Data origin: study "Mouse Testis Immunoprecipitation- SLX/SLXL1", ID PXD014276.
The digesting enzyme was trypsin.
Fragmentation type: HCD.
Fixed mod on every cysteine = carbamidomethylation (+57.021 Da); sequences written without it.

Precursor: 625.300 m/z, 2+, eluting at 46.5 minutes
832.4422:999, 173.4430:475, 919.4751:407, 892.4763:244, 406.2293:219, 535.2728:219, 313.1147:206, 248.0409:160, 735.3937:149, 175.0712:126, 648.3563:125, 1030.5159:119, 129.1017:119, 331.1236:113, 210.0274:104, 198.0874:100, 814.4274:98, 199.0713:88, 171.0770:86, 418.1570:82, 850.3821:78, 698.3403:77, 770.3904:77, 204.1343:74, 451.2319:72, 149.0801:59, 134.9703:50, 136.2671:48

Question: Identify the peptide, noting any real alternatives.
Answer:
- DSQSPSLETTGK (confidence 99%)

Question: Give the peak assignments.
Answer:
129.1017,y1-H2O
175.0712,a2
204.1343,y2
313.1147,b3-H2O
331.1236,b3
406.2293,y4
418.1570,b4
451.2319,y9-H2O++
535.2728,y5
648.3563,y6
735.3937,y7
814.4274,y8-H2O
832.4422,y8
919.4751,y9

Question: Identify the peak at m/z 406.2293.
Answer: The peak at m/z 406.2293 is y4: the last 4 residues (TTGK), charge 1+.